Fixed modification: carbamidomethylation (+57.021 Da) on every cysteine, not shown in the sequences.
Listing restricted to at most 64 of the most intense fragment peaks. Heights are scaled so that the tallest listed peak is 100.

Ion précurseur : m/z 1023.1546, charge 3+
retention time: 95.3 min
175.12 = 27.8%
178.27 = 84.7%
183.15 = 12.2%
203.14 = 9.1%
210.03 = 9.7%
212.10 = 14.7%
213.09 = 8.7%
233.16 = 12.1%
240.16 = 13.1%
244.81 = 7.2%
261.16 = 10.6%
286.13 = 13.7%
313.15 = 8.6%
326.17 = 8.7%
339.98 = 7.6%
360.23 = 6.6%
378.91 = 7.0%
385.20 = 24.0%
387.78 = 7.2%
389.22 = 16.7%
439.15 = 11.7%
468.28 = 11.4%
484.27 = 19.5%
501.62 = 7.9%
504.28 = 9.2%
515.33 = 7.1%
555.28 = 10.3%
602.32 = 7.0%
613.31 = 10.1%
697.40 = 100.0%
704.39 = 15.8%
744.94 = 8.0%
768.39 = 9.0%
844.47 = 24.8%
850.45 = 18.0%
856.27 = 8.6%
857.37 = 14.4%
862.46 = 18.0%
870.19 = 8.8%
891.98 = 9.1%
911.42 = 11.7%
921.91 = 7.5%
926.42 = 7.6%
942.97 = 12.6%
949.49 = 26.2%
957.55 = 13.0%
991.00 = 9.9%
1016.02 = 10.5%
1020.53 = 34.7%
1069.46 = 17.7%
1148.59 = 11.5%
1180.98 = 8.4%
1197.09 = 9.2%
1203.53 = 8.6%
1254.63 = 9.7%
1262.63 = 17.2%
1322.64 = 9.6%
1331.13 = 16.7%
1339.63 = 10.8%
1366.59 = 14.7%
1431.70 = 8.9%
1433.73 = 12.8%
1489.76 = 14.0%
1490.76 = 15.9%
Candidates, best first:
* LFQASTMDAASQ[Deamidated]DPIGGLNQASGTSLSEIR with an M+1 precursor - 30%
* LFQ[Deamidated]ASTMDAASQ[Deamidated]DPIGGLNQASGTSLSEIR - 15%
Fragment matches for the leading candidate:
175.12 = 27.8% <y1>
178.27 = 84.7% <unknown>
183.15 = 12.2% <unknown>
203.14 = 9.1% <unknown>
210.03 = 9.7% <unknown>
212.10 = 14.7% <unknown>
213.09 = 8.7% <unknown>
233.16 = 12.1% <a2>
240.16 = 13.1% <unknown>
244.81 = 7.2% <unknown>
261.16 = 10.6% <b2>
286.13 = 13.7% <unknown>
313.15 = 8.6% <unknown>
326.17 = 8.7% <int. DPI>
339.98 = 7.6% <unknown>
360.23 = 6.6% <unknown>
378.91 = 7.0% <unknown>
385.20 = 24.0% <unknown>
387.78 = 7.2% <unknown>
389.22 = 16.7% <b3>
439.15 = 11.7% <unknown>
468.28 = 11.4% <unknown>
484.27 = 19.5% <unknown>
501.62 = 7.9% <unknown>
504.28 = 9.2% <y4>
515.33 = 7.1% <unknown>
555.28 = 10.3% <unknown>
602.32 = 7.0% <unknown>
613.31 = 10.1% <unknown>
697.40 = 100.0% <unknown>
704.39 = 15.8% <y6>
744.94 = 8.0% <unknown>
768.39 = 9.0% <unknown>
844.47 = 24.8% <unknown>
850.45 = 18.0% <y17²⁺>
856.27 = 8.6% <unknown>
857.37 = 14.4% <unknown>
862.46 = 18.0% <y8>
870.19 = 8.8% <unknown>
891.98 = 9.1% <unknown>
911.42 = 11.7% <unknown>
921.91 = 7.5% <unknown>
926.42 = 7.6% <unknown>
942.97 = 12.6% <unknown>
949.49 = 26.2% <y9>
957.55 = 13.0% <unknown>
991.00 = 9.9% <unknown>
1016.02 = 10.5% <unknown>
1020.53 = 34.7% <y10>
1069.46 = 17.7% <unknown>
1148.59 = 11.5% <y11>
1180.98 = 8.4% <unknown>
1197.09 = 9.2% <unknown>
1203.53 = 8.6% <unknown>
1254.63 = 9.7% <unknown>
1262.63 = 17.2% <y12>
1322.64 = 9.6% <unknown>
1331.13 = 16.7% <unknown>
1339.63 = 10.8% <y27²⁺>
1366.59 = 14.7% <unknown>
1431.70 = 8.9% <unknown>
1433.73 = 12.8% <unknown>
1489.76 = 14.0% <y15>
1490.76 = 15.9% <y15 isotope>

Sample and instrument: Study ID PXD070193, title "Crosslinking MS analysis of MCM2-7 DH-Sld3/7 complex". The sample is from Saccharomyces cerevisiae. Sample details: run type: fraction series; material: purified MCM2-7 double hexamer-Sld3/Sld7 protein complex; treatment: BS3 crosslinking; dose: 5 mM BS3; extract: tryptic peptides, size exclusion enriched crosslinked peptides; fraction: SEC fraction 7. Protease for the digest: trypsin. What were the spectra measured on? Orbitrap Fusion Lumos.